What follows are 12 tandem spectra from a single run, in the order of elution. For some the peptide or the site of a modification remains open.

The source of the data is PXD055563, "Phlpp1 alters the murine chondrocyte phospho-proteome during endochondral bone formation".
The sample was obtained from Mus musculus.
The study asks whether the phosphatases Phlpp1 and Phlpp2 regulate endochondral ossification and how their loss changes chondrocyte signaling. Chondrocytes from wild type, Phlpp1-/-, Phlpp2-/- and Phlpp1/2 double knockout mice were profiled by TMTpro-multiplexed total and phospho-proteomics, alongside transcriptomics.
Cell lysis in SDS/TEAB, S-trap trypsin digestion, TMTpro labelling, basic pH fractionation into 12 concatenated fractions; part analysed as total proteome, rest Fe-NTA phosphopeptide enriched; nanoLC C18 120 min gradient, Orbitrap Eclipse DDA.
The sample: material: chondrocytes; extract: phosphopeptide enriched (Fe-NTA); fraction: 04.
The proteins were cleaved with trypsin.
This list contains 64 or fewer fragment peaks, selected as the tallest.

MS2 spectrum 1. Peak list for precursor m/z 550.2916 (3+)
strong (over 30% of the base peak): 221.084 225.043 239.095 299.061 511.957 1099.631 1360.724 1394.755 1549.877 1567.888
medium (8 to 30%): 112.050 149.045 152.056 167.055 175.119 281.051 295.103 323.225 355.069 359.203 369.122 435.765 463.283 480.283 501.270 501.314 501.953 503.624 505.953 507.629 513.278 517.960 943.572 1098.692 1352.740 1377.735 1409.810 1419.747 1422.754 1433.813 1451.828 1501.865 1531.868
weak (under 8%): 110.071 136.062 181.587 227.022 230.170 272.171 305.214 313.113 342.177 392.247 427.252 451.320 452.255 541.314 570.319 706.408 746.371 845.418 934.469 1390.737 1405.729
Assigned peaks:
mz,ion
175.119,y1
435.765,b5-H3PO4++
513.278,y5
359.203,y3
305.214,tag ion
934.469,y10-H3PO4
392.247,b4-H3PO4++
342.177,y3-NH3
Sequence: [+304.2071]-RRPS[+79.9663]SPAPGPSR (55%) / [+304.2071]-RRPSS[+79.9663]PAPGPSR (30%)
Localization is not certain.
Taxon: Mus musculus

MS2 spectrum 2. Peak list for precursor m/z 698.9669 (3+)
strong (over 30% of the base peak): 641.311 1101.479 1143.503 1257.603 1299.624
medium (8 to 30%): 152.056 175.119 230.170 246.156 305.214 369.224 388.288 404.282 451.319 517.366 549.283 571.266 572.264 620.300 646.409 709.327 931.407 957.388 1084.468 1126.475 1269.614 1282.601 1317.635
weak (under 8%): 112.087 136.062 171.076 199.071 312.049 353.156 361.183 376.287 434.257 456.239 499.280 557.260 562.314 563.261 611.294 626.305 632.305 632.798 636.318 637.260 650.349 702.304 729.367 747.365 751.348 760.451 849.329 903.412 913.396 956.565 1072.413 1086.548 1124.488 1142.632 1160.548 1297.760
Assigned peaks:
mz,ion
404.282,b1
517.366,b2
246.156,y2
646.409,b3
175.119,y1
305.214,tag ion
376.287,a1
702.304,y6-CH4SO
760.451,b4
637.260,y5
361.183,y3
112.087,immonium R-NH3
Sequence: [+304.2071]-VIENT[+79.9663]DGSEEEM[+15.9949]DAR (65%) / [+304.2071]-VIENTDGS[+79.9663]EEEM[+15.9949]DAR (20%)
Localization is not certain.
Taxon: Mus musculus

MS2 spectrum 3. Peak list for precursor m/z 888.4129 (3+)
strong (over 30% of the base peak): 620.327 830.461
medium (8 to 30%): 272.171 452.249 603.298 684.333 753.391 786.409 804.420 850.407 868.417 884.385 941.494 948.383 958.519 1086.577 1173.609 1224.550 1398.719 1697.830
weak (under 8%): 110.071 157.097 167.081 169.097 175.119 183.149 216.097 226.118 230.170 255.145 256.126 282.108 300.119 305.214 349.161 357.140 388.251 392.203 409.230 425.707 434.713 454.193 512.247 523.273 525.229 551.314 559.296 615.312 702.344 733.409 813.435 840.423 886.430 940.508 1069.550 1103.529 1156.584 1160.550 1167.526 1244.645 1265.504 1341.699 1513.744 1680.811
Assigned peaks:
mz,ion
830.461,y7
620.327,y5
272.171,y2
684.333,b3-H3PO4
958.519,y8
948.383,b5-H2O
1173.609,y10
868.417,b5-H3PO4
1398.719,y13
452.249,b1
1086.577,y9
603.298,y5-NH3
1224.550,b9-H3PO4
1697.830,y16
941.494,y8-NH3
813.435,y7-NH3
1341.699,y12
1069.550,y9-NH3
349.161,int. PNH
409.230,y3
1244.645,y11
733.409,y6
175.119,y1
525.229,int. PSDGPA
1156.584,y10-NH3
357.140,int. PSDG
615.312,b2
1167.526,b8-H3PO4
300.119,int. PSD
559.296,int. PLPNH
305.214,tag ion
255.145,y2-NH3
523.273,y4
216.097,int. SQ
1265.504,b8
110.071,immonium H
282.108,int. PSD-H2O
551.314,b2-CH4SO
392.203,y3-NH3
1513.744,y14
226.118,int. QP
1680.811,y16-NH3
169.097,int. PA
454.193,int. PSDGP
512.247,int. PASQQ
Sequence: [+304.2071]-M[+15.9949]YS[+79.9663]PSPSDGPASQQPLPNHPR (55%) / [+304.2071]-M[+15.9949]YSPS[+79.9663]PSDGPASQQPLPNHPR (40%)
Localization is not certain.
Taxon: Mus musculus

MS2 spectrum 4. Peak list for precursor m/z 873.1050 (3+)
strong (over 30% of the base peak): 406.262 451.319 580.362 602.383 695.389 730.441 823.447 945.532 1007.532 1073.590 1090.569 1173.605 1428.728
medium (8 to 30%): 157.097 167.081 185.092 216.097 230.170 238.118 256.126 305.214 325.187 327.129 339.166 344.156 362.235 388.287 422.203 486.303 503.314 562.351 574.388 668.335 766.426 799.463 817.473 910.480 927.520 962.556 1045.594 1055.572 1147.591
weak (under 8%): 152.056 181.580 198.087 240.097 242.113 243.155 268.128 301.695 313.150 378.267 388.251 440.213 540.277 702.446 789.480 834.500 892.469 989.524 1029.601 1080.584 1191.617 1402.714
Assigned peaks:
mz,ion
406.262,b1
1007.532,y7
602.383,b3
1073.590,b7
730.441,b4
1090.569,y8-H3PO4
945.532,b6
823.447,y5
451.319,y1
580.362,y2
695.389,y3
910.480,y6
817.473,b5
305.214,tag ion
574.388,a3
799.463,b5-H2O
216.097,int. QS
185.092,int. PS
766.426,y4
927.520,b6-H2O
167.081,int. PS-H2O
668.335,int. PVQSQQ
1045.594,a7
344.156,int. QSQ
325.187,int. PVQ
562.351,y2-H2O
157.097,int. PS-CO
503.314,b2
1055.572,b7-H2O
702.446,a4
1191.617,y9-H3PO4
378.267,a1
198.087,int. QS-H2O
540.277,int. PVQSQ
892.469,y6-H2O
989.524,y7-H2O
789.480,a5
242.113,int. PSG
313.150,int. QPS
Sequence: [+304.2071]-TPVQSQQPSATT[+79.9663]PSGADEK[+304.2071] (85%) / [+304.2071]-TPVQSQQPS[+79.9663]ATTPSGADEK[+304.2071] (5%) / [+304.2071]-TPVQSQQPSAT[+79.9663]TPSGADEK[+304.2071] (5%)
Localization is not certain.
Calculated monoisotopic mass: 2616.2929 Da | Bonds covered: 14 of 18 | Taxon: Mus musculus

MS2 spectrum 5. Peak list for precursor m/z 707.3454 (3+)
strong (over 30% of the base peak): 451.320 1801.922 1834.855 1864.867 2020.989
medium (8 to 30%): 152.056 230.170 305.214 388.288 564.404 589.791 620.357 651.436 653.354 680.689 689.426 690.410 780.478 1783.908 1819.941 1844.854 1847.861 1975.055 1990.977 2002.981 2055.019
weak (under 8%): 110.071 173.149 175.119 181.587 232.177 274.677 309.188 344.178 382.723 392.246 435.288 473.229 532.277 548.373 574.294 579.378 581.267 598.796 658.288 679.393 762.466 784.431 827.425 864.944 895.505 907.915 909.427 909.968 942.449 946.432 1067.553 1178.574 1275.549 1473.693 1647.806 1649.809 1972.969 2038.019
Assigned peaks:
mz,ion
451.320,y1
305.214,tag ion
651.436,y3
780.478,y4
564.404,y2
895.505,y5
392.246,b1
309.188,b3-H3PO4++
382.723,b4-H3PO4++
946.432,b5-NH3
762.466,y4-H2O
473.229,b5-H2O++
274.677,b2++
Sequence: [+304.2071]-SRS[+79.9663]FTM[+15.9949]DDESLK[+304.2071] (90%)
Calculated monoisotopic mass: 2119.0154 Da | Bonds covered: 7 of 11 | Taxon: Mus musculus

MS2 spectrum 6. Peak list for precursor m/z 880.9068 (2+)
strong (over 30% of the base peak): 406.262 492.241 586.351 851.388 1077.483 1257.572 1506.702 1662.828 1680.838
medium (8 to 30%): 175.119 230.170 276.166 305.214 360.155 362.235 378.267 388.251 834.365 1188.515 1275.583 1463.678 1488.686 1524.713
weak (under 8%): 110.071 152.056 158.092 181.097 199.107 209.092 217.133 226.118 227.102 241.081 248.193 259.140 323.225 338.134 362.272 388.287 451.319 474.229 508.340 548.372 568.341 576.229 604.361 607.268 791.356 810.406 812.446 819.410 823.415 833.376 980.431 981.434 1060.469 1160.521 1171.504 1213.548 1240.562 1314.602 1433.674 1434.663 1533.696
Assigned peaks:
mz,ion
1077.483,y9
406.262,b1
851.388,y7
492.241,y4
1257.572,y11-H3PO4
586.351,b3-H3PO4
276.166,y2
305.214,tag ion
175.119,y1
378.267,a1
360.155,int. PFD
834.365,y7-NH3
1160.521,y10-H3PO4
576.229,int. PFDSE
209.092,int. PE-H2O
812.446,b5-H3PO4
607.268,y5
259.140,y2-NH3
227.102,int. PE
833.376,y7-H2O
199.107,int. PE-CO
158.092,y1-NH3
474.229,y4-H2O
980.431,y8
Sequence: [+304.2071]-TPT[+79.9663]PEPFDSETR (99%)
Calculated monoisotopic mass: 1759.7991 Da | Bonds covered: 8 of 11 | Taxon: Mus musculus

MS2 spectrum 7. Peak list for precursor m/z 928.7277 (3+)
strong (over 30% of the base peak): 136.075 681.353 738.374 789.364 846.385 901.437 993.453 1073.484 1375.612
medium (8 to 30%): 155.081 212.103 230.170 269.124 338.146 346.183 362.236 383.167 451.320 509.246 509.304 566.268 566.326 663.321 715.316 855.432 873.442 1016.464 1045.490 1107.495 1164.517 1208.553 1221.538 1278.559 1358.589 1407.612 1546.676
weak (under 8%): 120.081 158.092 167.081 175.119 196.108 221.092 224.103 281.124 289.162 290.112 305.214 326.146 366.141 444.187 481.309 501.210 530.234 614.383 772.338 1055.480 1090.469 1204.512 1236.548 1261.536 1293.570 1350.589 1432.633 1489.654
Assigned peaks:
mz,ion
136.075,immonium Y
362.236,b1
451.320,y1
855.432,y4-NH3
305.214,tag ion
614.383,y2
Sequence: [+304.2071]-GDNWY[+79.9663]SEDEDTDTEEYK[+304.2071] (55%)

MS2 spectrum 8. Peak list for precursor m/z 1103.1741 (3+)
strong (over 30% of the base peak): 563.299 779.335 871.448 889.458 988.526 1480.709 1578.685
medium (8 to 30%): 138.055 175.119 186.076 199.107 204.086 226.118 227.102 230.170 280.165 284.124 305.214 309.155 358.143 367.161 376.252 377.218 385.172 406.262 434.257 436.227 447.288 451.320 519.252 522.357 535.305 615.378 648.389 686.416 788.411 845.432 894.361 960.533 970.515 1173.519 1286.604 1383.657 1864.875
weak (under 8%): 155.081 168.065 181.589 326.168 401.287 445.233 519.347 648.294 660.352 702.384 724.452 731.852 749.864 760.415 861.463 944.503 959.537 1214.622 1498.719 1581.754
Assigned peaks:
mz,ion
1480.709,y13-H3PO4
563.299,b2
988.526,b6
889.458,b5
871.448,b5-H2O
779.335,y6
1578.685,y13
227.102,int. EP
1173.519,y10-H3PO4
970.515,b6-H2O
1383.657,y12-H3PO4
894.361,y7
788.411,b4
434.257,b1
175.119,y1
960.533,a6
519.252,y4
1286.604,y11-H3PO4
199.107,int. TP
358.143,int. PEM
535.305,a2
284.124,int. PGE
385.172,int. PGET
1864.875,y17-H3PO4
406.262,a1
305.214,tag ion
226.118,int. PQ
155.081,int. PG
1214.622,b8
760.415,a4
861.463,a5
326.168,int. VPE
648.294,y5
1581.754,y14-H3PO4
660.352,b3
Sequence: [+304.2071]-EEPQTVPEMPGETPPLS[+79.9663]PIDMESQER (99%)
Calculated monoisotopic mass: 3306.4998 Da | Bonds covered: 13 of 25 | Taxon: Mus musculus

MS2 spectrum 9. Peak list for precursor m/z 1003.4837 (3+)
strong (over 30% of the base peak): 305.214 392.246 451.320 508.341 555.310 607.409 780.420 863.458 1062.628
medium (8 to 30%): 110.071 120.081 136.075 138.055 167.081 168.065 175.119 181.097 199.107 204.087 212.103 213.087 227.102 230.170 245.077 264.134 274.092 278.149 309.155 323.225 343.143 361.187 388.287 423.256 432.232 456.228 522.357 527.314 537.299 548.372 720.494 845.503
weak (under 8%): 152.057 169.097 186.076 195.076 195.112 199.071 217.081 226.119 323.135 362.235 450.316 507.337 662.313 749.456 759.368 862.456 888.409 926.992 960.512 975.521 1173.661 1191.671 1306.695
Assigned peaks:
mz,ion
863.458,b5-H3PO4
508.341,y2
555.310,b2
451.320,y1
607.409,y3
1062.628,y7
392.246,b1
780.420,b4
305.214,tag ion
212.103,int. PN
720.494,y4
343.143,int. PNM
227.102,int. EP
527.314,a2
537.299,b2-H2O
136.075,immonium Y
199.107,int. EP-CO
456.228,int. PNML
245.077,int. DE
1173.661,y8-H2O
960.512,b6-H3PO4
226.119,int. PQ
1306.695,y9
195.112,int. PP
926.992,y15-H3PO4++
1191.671,y8
975.521,y16-H3PO4++
217.081,int. DE-CO
Sequence: [+304.2071]-SYPQT[+79.9663]PPPS[+79.9663]PSVDEPNMLVGK[+304.2071] (85%) / [+304.2071]-SYPQT[+79.9663]PPPSPS[+79.9663]VDEPNMLVGK[+304.2071] (15%)
Localization is not certain.
Calculated monoisotopic mass: 3007.4300 Da | Bonds covered: 10 of 20 | Taxon: Mus musculus

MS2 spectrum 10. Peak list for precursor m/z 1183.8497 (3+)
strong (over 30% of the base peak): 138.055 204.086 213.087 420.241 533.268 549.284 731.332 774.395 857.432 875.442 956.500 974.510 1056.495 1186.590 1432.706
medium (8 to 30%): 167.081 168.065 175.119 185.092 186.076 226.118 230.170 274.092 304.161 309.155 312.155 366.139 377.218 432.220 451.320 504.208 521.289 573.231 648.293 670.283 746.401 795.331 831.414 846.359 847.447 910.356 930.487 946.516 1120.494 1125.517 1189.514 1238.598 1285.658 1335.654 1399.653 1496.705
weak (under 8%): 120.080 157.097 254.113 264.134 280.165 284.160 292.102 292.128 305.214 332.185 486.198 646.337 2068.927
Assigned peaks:
mz,ion
549.284,b2
857.432,b5-H2O
875.442,b5
974.510,b6
1056.495,y9-CH4SO
420.241,b1
956.500,b6-H2O
533.268,y4
774.395,b4
213.087,int. PD
731.332,y6-CH4SO
1186.590,b8
1120.494,y9
846.359,y7-CH4SO
946.516,a6
795.331,y6
312.155,int. VPD
175.119,y1
910.356,y7
1496.705,y13-H3PO4
521.289,a2
1399.653,y12-H3PO4
1285.658,b9
185.092,int. PS
847.447,a5
167.081,int. PS-H2O
1189.514,y10-H3PO4
504.208,int. PSFGD
432.220,y3
648.293,y5
304.161,y2
226.118,int. PQ
746.401,a4
284.160,int. VPS
305.214,tag ion
646.337,b3
120.080,immonium F
157.097,int. PS-CO
292.128,int. SFG
Sequence: [+304.2071]-DEPQTVPDVPSFGDS[+79.9663]PPLS[+79.9663]PIDM[+15.9949]DTQER (80%) / [+304.2071]-DEPQTVPDVPS[+79.9663]FGDSPPLS[+79.9663]PIDM[+15.9949]DTQER (20%)
Localization is not certain.
Taxon: Mus musculus

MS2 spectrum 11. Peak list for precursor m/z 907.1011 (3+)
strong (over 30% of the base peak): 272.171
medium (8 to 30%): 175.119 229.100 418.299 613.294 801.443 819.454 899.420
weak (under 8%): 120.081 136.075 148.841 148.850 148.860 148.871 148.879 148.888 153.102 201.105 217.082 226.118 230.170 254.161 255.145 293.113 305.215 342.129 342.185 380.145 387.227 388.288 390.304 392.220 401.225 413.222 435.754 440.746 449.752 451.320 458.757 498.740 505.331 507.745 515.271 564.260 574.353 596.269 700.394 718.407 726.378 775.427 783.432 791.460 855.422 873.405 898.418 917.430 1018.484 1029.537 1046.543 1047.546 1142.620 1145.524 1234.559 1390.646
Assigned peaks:
mz,ion
272.171,y2
899.420,b6-H2O
613.294,y5
175.119,y1
418.299,b1
819.454,b6-H3PO4
229.100,int. PM
1234.559,y10
917.430,b6
342.185,int. PML
201.105,int. PM-CO
726.378,y6
255.145,y2-NH3
1047.546,b8-H3PO4
1018.484,y8
1145.524,b8
136.075,immonium Y
305.215,tag ion
217.082,int. SE
293.113,int. EY
1390.646,y12
574.353,b3-H3PO4
505.331,b2
855.422,y7
342.129,int. PED
596.269,y5-NH3
254.161,y2-H2O
413.222,int. PMLA
718.407,b5-H3PO4
390.304,a1
380.145,int. SEY
Sequence: [+304.2071]-LSS[+79.9663]SGTPMLAGVSEYELPEDPR (60%) / [+304.2071]-LSSS[+79.9663]GTPMLAGVSEYELPEDPR (35%)
Localization is not certain.
Taxon: Mus musculus

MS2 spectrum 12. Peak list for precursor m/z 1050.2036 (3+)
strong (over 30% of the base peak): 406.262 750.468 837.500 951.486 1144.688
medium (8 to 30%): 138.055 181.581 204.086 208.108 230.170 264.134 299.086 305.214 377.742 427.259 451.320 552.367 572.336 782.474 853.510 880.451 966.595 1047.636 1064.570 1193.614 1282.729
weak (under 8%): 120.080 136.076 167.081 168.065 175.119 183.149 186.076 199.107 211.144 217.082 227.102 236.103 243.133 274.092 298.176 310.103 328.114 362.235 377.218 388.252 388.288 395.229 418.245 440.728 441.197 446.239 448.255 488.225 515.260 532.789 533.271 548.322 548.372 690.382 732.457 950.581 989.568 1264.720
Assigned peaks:
mz,ion
750.468,y4
1144.688,y8
406.262,b1
951.486,b6
837.500,y5
572.336,b3-H3PO4
451.320,y1
782.474,b5-H3PO4
880.451,b5
1064.570,b7
552.367,y2
1047.636,y7
305.214,tag ion
853.510,b6-H3PO4
1193.614,b8
966.595,b7-H3PO4
395.229,int. PPLS
298.176,int. PLS
217.082,int. DT
183.149,int. PL-CO
243.133,int. LE
950.581,y6
211.144,int. PL
732.457,y4-H2O
199.107,int. PT
Sequence: [+304.2071]-TPS[+79.9663]PLALEDTVELSS[+79.9663]PPLSPTTK[+304.2071] (55%) / [+304.2071]-TPS[+79.9663]PLALEDT[+79.9663]VELSSPPLSPTTK[+304.2071] (25%) / [+304.2071]-TPS[+79.9663]PLALEDTVELS[+79.9663]SPPLSPTTK[+304.2071] (20%)
Localization is not certain.
Taxon: Mus musculus